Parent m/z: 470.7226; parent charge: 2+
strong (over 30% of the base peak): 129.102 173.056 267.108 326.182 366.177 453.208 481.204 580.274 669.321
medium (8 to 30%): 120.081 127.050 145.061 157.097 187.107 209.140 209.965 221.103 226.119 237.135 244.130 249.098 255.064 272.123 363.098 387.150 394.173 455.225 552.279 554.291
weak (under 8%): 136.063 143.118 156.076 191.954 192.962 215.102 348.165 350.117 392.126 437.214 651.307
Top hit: DGVDVEHVA (high)
Elemental formula: C39H61N11O16; Theoretical neutral mass: 939.4298 Da; Precursor error: +0.9 ppm; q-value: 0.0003; Protein match: Uncharacterized protein (AFUA_4G09310, Q4WPH8); Precursor neutral mass: 939.431 Da; Specificity: one end was not made by the enzyme
Matched peaks: 326.18 (y3), 455.23 (y4), 554.29 (y5), 669.32 (y6), 173.06 (b2), 272.12 (b3), 387.15 (b4), 437.21 (y4-H2O), 651.31 (y6-H2O), 145.06 (a2), 244.13 (a3), 348.17 (int. VEH-H2O), 366.18 (int. VEH), 481.20 (int. DVEH)

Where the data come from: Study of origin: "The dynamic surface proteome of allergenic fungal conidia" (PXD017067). Experimental condition: strain: CEA10; material: resting conidia. Peptides were produced with trypsin as the protease. The peptides were measured on Q Exactive.